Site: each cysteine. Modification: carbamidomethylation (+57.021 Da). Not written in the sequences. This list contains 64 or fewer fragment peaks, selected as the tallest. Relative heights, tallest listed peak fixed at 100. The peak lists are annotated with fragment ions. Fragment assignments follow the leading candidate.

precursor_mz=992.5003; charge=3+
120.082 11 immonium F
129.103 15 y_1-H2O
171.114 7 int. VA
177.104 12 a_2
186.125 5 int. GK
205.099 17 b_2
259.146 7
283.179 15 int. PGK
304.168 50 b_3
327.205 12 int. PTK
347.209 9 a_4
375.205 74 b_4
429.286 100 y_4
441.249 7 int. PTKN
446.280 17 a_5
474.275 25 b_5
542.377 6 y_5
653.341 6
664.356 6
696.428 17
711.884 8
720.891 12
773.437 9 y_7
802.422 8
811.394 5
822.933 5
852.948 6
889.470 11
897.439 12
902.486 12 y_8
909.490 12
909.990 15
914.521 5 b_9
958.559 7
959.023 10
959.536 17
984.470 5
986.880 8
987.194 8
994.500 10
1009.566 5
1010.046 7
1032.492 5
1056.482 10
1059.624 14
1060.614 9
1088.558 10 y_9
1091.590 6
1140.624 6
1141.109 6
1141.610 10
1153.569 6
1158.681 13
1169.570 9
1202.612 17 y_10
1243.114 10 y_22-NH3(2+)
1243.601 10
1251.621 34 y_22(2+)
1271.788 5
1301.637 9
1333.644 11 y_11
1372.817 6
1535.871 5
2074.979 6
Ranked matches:
1. GFVAVPTKNPDGTMNLMNWECAIPGKK [fairly confident]
Modifications: only the fixed ones
Monoisotopic mass: 2974.4503 Da
Error: +9.6 ppm
Intensity explained: 59%
Source protein: SUMO-conjugating enzyme UBC9 (UBE2I, P63279)
Species: Homo sapiens
Measured neutral mass: 2974.479 Da
Residues whose order the peaks leave open: G1-F2, P6-N9, P10-L16, C21-A22, P24-K27

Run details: Organism(s): Homo sapiens. The sample: extract: whole proteome; method: triplex SILAC (light/medium/heavy), basic reversed-phase fractionation, Q Exactive; silac mix: light lenalidomide 1 uM, medium lenalidomide 10 uM, heavy DMSO; fraction: 01. Ions fragmented via HCD.